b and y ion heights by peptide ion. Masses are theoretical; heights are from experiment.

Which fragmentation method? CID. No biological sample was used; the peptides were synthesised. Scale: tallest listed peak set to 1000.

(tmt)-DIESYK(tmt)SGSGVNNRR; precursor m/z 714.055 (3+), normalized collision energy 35
> 983.523; 1000 = b14^2
> 898.484; 280 = y14^2
> 777.421; 200 = y12^2
> 587.324; 120 = b3
> 905.473; 100 = b13^2
> 345.197; 90 = b1
> 848.451; 90 = b12^2
> 597.842; 80 = b6^2
> 641.358; 50 = b7^2
> 791.430; 50 = b11^2
> 841.942; 50 = y13^2
> 741.896; 40 = b10^2
> 458.281; 30 = b2
> 669.869; 30 = b8^2
> 674.356; 30 = b4
> 430.228; 20 = y8^2
> 559.306; 20 = y4
> 652.373; 20 = y10^2
> 733.905; 10 = y11^2
> 802.428; 10 = y7
> 859.449; 10 = y8
> 946.481; 10 = y9

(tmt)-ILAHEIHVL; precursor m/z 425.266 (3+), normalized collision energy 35
> 522.314; 1000 = b7^2
> 571.848; 250 = b8^2
> 527.375; 130 = b3
> 397.242; 110 = b5^2
> 332.721; 100 = b4^2
> 453.784; 70 = b6^2
> 231.170; 60 = y2
> 374.211; 60 = y6^2
> 610.356; 60 = y5
> 906.561; 60 = b6
> 409.730; 50 = y7^2
> 481.313; 30 = y4
> 456.338; 20 = b2
> 132.102; 10 = y1
> 368.229; 10 = y3
> 793.477; 10 = b5

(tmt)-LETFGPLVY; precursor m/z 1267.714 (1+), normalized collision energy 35
> 1086.640; 1000 = b8
> 987.571; 530 = b7
> 777.434; 310 = b5
> 720.413; 240 = b4
> 573.345; 130 = b3
> 472.297; 100 = b2
> 874.487; 50 = b6

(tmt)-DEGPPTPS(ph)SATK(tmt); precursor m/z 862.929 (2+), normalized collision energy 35
> 826.414; 1000 = b6
> 474.240; 830 = b2
> 376.276; 640 = y1
> 635.393; 450 = y4
> 802.391; 390 = y5
> 531.261; 380 = b3
> 345.197; 310 = b1
> 899.444; 290 = y6
> 1251.618; 260 = y10
> 1194.597; 200 = y9
> 548.361; 180 = y3
> 477.323; 150 = y2
> 1097.544; 120 = y8
> 1349.582; 90 = b11
> 725.367; 80 = b5
> 628.314; 70 = b4
> 549.276; 50 = y8^2
> 690.834; 50 = y11^2
> 923.467; 50 = b7
> 1380.661; 50 = y11
> 1000.491; 40 = y7
> 1177.498; 30 = b9
> 1248.535; 30 = b10
> 597.802; 20 = y9^2
> 626.313; 20 = y10^2
> 1090.466; 20 = b8

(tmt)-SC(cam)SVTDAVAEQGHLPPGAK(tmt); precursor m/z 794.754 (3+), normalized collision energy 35
> 698.440; 1000 = y5
> 842.912; 830 = b14^2
> 786.370; 150 = b13^2
> 752.428; 130 = y13^2
> 1434.673; 90 = b12
> 601.387; 80 = y4
> 811.524; 80 = y6
> 376.276; 70 = y1
> 764.381; 70 = b5
> 504.334; 60 = y3
> 716.909; 60 = y12^2
> 879.408; 60 = b6
> 1049.513; 60 = b8
> 1249.593; 50 = b10
> 349.724; 40 = y5^2
> 950.445; 40 = b7
> 1120.551; 40 = b9
> 1377.652; 40 = b11
> 663.333; 30 = b4
> 891.438; 30 = b15^2
> 1003.994; 30 = b18^2
> 567.335; 20 = y9^2
> 631.856; 20 = y10^2
> 667.375; 20 = y11^2
> 948.583; 20 = y7
> 1005.604; 20 = y8
> 1432.811; 20 = y12
> 447.313; 10 = y2
> 474.795; 10 = y7^2
> 909.999; 10 = y16^2

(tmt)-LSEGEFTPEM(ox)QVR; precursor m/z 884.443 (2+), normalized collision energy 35
> 993.509; 1000 = b7
> 1219.604; 690 = b9
> 745.393; 570 = b5
> 559.329; 550 = b3
> 1209.557; 510 = y10
> 1425.631; 400 = y12
> 775.377; 390 = y6
> 1023.493; 330 = y8
> 892.461; 260 = b6
> 343.254; 240 = b1
> 549.281; 230 = y4
> 1593.767; 170 = b12
> 430.286; 160 = b2
> 616.350; 110 = b4
> 1338.599; 110 = y11
> 402.246; 60 = y3
> 1366.640; 60 = b10
> 1494.698; 50 = b11
> 438.716; 40 = y7^2
> 1152.535; 40 = y9
> 713.319; 30 = y12^2
> 274.187; 20 = y2
> 678.324; 20 = y5
> 388.192; 10 = y6^2
> 576.771; 10 = y9^2
> 605.282; 10 = y10^2

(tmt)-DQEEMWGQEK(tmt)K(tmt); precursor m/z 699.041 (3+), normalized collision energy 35
> 862.381; 1000 = b5
> 731.341; 800 = b4
> 345.197; 650 = b1
> 367.270; 600 = y2^2
> 875.964; 600 = y10^2
> 602.298; 500 = b3
> 682.892; 500 = y7^2
> 747.413; 500 = y8^2
> 524.332; 450 = y5^2
> 1048.461; 450 = b6
> 376.276; 400 = y1
> 860.424; 350 = b10^2
> 1047.656; 350 = y5
> 733.534; 300 = y2
> 495.821; 250 = y4^2
> 811.934; 250 = y9^2
> 1362.583; 250 = b9
> 473.256; 200 = b2
> 1233.736; 200 = y6
> 1105.482; 150 = b7
> 990.635; 100 = y4
> 1364.776; 100 = y7

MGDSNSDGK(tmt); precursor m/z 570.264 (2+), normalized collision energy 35
> 548.324; 1000 = y3
> 433.297; 750 = y2
> 635.356; 490 = y4
> 376.276; 440 = y1
> 505.171; 280 = b5
> 749.399; 200 = y5
> 707.230; 190 = b7
> 836.431; 120 = y6
> 476.233; 80 = y7^2
> 592.203; 80 = b6
> 304.096; 70 = b3
> 391.128; 70 = b4
> 418.719; 70 = y6^2
> 375.203; 60 = y5^2
> 764.252; 40 = b8
> 951.458; 30 = y7
> 1008.480; 30 = y8
> 189.069; 20 = b2

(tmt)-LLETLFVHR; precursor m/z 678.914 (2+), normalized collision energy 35
> 343.254; 1000 = b1
> 456.338; 255 = b2
> 1014.573; 245 = y8
> 1045.650; 204 = b7
> 772.446; 173 = y6
> 585.381; 163 = b3
> 946.581; 153 = b6
> 1182.708; 153 = b8
> 901.489; 143 = y7
> 799.513; 102 = b5
> 558.315; 61 = y4
> 686.429; 51 = b4
> 591.858; 41 = b8^2
> 671.399; 31 = y5
> 411.246; 20 = y3
> 312.178; 10 = y2

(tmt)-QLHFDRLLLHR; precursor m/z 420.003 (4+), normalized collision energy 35
> 535.317; 1000 = y8^2
> 683.414; 340 = b9^2
> 471.313; 250 = b2
> 402.900; 190 = y9^3
> 501.631; 190 = b10^3
> 304.690; 170 = b3^2
> 175.119; 140 = y1
> 461.783; 140 = y7^2
> 358.229; 130 = b1
> 603.846; 130 = y9^2
> 404.269; 110 = y6^2
> 626.872; 90 = b8^2
> 342.861; 70 = b6^3
> 455.945; 50 = b9^3
> 312.178; 40 = y2
> 380.556; 30 = b7^3
> 425.262; 30 = y3
> 435.737; 30 = b5^2
> 440.595; 30 = y10^3
> 513.788; 30 = b6^2
> 357.214; 20 = y8^3
> 378.224; 20 = b4^2
> 538.346; 20 = y4
> 608.372; 20 = b3
> 651.430; 20 = y5
> 326.219; 10 = y5^2
> 570.330; 10 = b7^2
> 660.388; 10 = y10^2

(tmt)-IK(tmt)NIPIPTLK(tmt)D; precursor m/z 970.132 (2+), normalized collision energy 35
> 802.487; 1000 = y5
> 903.613; 890 = b10^2
> 1012.624; 860 = y7
> 927.639; 810 = b4
> 1137.776; 690 = b6
> 814.555; 580 = b3
> 799.008; 300 = y10^2
> 700.512; 160 = b2
> 491.303; 140 = y2
> 1125.708; 110 = y8
> 1239.751; 100 = y9
> 1448.960; 100 = b9
> 604.387; 80 = y3
> 569.392; 70 = b6^2
> 1335.876; 70 = b8
> 915.571; 60 = y6
> 1024.692; 60 = b5
> 1597.009; 60 = y10
> 668.442; 40 = b8^2
> 705.434; 40 = y4
> 724.984; 40 = b9^2
> 343.254; 30 = b1
> 512.850; 20 = b5^2
> 1234.829; 10 = b7

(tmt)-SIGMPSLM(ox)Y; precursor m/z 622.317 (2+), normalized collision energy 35
> 915.517; 1000 = b7
> 487.308; 922 = b3
> 329.117; 605 = y2
> 430.286; 158 = b2
> 442.201; 158 = y3
> 802.433; 158 = b6
> 1062.552; 105 = b8
> 814.347; 79 = y7
> 317.202; 53 = b1
> 529.233; 53 = y4
> 757.326; 53 = y6
> 626.285; 26 = y5
> 715.401; 26 = b5
> 927.431; 26 = y8

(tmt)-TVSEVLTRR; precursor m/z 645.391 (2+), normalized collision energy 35
> 1115.662; 1000 = b8
> 558.335; 300 = b8^2
> 545.352; 140 = y4
> 959.561; 110 = y8
> 745.429; 100 = b5
> 858.513; 100 = b6
> 430.286; 80 = b2
> 517.318; 80 = b3
> 331.220; 70 = y2
> 860.495; 50 = y7
> 430.751; 20 = y7^2
> 432.268; 20 = y3
> 480.285; 20 = y8^2
> 773.463; 20 = y6
> 273.180; 10 = y4^2